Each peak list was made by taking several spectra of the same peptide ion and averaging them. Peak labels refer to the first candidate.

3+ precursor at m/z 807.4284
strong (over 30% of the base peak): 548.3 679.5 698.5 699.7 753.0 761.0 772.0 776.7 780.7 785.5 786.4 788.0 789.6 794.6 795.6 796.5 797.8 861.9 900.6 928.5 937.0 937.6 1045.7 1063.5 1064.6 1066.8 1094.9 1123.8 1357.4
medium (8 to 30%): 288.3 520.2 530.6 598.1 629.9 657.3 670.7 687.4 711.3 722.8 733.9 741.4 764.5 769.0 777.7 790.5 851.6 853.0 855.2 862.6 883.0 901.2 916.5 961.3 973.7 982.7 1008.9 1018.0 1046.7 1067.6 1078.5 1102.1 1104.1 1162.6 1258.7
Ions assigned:
- y(2)+ +IR, 288.3
- y(6)+, 698.5
- y(7)+ +S, 785.5
- y(8)+ +D, 900.6
- y(9)+ +Y, 1063.5
- y(10)+ +V, 1162.6
- y(13)++ +NDL, 753.0
- y(17)++, 937.0
- b(5)+, 548.3
- b(9)+, 916.5
- b(12)+ +NDL, 1258.7
- b(13)++ +V, 679.5
- b(14)++ +Y, 761.0
- b(16)++ +DS, 861.9
- b(18)++ +PT, 961.3
- b(19)++ +L, 1018.0
- b(21)++ +VI, 1123.8
- a(5)+, 520.2
- y(15)++ or b(16)-H2O++, 853.0
- y(7)+ 13C, 786.4
- y(9)+ 13C, 1064.6
Best hit: TIEGFPASLNDLVYDSPTLVIR
Certainty: 90%
Could also be: nothing close
Modifications: none
Theoretical neutral mass: 2419.2635 Da
Intensity explained: 41%
Backbone bonds with an ion: 11 of 21
Protein match: Abhydrolase domain-containing protein C22H12.03 (SPAC22H12.03, O94437)
Protein's organism: Schizosaccharomyces pombe

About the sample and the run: The origin of the sample is Schizosaccharomyces pombe. Precursor fragmentation: CID. The fragment scans are low resolution (about ±0.5 m/z).